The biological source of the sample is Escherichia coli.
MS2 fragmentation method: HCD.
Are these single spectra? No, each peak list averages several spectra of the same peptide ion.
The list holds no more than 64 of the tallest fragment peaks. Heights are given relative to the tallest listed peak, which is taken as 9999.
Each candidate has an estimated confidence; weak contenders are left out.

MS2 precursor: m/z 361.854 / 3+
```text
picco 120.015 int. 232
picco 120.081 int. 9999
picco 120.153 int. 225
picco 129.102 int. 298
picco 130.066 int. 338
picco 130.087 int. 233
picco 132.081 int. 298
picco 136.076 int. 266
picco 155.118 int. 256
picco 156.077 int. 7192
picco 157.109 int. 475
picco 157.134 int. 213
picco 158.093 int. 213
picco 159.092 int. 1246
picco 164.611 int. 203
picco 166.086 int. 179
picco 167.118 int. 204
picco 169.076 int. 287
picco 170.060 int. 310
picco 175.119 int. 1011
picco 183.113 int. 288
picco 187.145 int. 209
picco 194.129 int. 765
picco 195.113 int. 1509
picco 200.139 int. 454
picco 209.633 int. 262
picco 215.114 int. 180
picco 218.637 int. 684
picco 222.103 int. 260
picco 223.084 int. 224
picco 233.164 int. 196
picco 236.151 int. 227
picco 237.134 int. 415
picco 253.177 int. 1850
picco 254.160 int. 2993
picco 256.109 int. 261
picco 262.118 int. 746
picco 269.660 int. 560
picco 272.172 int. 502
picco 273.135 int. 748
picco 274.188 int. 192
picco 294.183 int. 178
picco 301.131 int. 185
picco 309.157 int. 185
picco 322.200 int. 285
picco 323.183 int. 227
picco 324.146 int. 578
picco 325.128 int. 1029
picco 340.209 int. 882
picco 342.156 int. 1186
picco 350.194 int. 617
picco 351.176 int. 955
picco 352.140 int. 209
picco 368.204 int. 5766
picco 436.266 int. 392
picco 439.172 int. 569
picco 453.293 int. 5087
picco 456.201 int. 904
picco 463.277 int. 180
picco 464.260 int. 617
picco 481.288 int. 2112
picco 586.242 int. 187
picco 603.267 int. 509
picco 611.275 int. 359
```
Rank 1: RPNLFNWH (0.99)
PTMs: none | Share of listed intensity explained: 73% | Bonds covered: 6 of 7 | Taxon: Escherichia coli
Assigned peaks:
* 120.08 = Imm-F
* 156.08 = y1
* 159.09 = Imm-W
* 236.15 = b2-H2O
* 237.13 = b2-NH3
* 254.16 = b2
* 262.12 = int FN
* 273.14 = int NW-CO
* 301.13 = int NW
* 324.15 = y2-H2O
* 340.21 = a3
* 342.16 = y2
* 350.19 = b3-H2O
* 351.18 = b3-NH3
* 368.20 = b3
* 439.17 = y3-NH3
* 453.29 = a4
* 456.20 = y3
* 463.28 = b4-H2O
* 464.26 = b4-NH3
* 481.29 = b4
* 586.24 = y4-NH3
* 603.27 = y4